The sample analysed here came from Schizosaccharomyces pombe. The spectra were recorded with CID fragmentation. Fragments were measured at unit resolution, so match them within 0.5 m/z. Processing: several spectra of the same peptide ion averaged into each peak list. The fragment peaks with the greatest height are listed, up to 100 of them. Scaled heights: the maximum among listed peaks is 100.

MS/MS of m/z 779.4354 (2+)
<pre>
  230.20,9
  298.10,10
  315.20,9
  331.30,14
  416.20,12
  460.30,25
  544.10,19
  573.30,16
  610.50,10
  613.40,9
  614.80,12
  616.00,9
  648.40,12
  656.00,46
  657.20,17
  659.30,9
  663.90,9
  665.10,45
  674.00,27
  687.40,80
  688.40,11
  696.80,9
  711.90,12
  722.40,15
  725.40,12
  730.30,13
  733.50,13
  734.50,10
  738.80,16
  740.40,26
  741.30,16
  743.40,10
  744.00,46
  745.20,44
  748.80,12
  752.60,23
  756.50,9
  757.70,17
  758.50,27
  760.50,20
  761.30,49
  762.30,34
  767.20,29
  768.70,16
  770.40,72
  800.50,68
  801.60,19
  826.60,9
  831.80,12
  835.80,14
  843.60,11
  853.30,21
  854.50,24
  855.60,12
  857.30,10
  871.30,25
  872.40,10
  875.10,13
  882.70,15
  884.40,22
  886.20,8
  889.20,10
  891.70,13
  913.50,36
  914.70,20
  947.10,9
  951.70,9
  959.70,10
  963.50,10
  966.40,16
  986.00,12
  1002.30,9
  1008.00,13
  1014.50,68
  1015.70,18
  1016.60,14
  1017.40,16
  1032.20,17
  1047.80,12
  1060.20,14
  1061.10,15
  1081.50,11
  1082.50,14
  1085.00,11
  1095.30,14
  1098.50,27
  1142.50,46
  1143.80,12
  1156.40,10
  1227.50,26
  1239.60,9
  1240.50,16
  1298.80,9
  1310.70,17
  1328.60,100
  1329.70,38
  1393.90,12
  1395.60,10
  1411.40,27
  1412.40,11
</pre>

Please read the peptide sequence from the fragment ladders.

The precursor at m/z 779.4354, charge 2+, has a neutral mass of 1556.856 Da.

y series, C-terminal end first, starting from the mass of water plus a proton (19.018):
y ion 331.30: +312.28 = maybe R + R
y ion 460.30: +129.00 = E
y ion 573.30: +113.00 = L/I
y ion 687.40: +114.10 = N
y ion 800.50: +113.10 = L/I
y ion 913.50: +113.00 = L/I
y ion 1014.50: +101.00 = T
y ion 1142.50: +128.00 = K/Q
y ion 1328.60: +186.10 = W
From the final y ion to the whole peptide (MH+): 229.26 = a gap that could be D + N, or K/Q + T

The b series goes from the N-terminus, and its starting value is a proton (1.007):
b2 230.20: +229.19 = a gap that could be D + N, or K/Q + T
b3 416.20: +186.00 = W
b4 544.10: +127.90 = K/Q
b ion 871.30: +327.20 = a gap that this step does not resolve
b ion 1098.50: +227.20 = a gap that could be A + R, or K/Q + V, or L/I + N
b ion 1227.50: +129.00 = E
Last b -> MH+ - H2O (whole peptide): 312.35 = maybe R + R

Sequence with mass gaps: <229.19>W(K/Q)TLLNLE<312.28>. L = Leu or Ile.

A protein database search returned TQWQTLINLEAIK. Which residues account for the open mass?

229.19: TQ, 229.106 by calculation
312.28: AIK, 312.216 by calculation
The peptide's calculated mass is 1556.856 Da.

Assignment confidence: very strong
Identified fragments: y3 +AIK = 331.30, y4 +E = 460.30, y5 +L = 573.30, y6 +N = 687.40, y7 +I = 800.50, y8 +L = 913.50, y9 +T = 1014.50, y10 +Q = 1142.50, y11 +W = 1328.60, y11(2+) = 665.10, b2 +TQ = 230.20, b3 +W = 416.20, b4 +Q = 544.10, b7 +TLI = 871.30, b9 +NL = 1098.50, b10 +E = 1227.50, b7-H2O = 853.30, b9-NH3 = 1081.50, precursor-H2O(2+) = 770.40, y6+i = 688.40, y7+i = 801.60, b7+i = 872.40, y11+i = 1329.70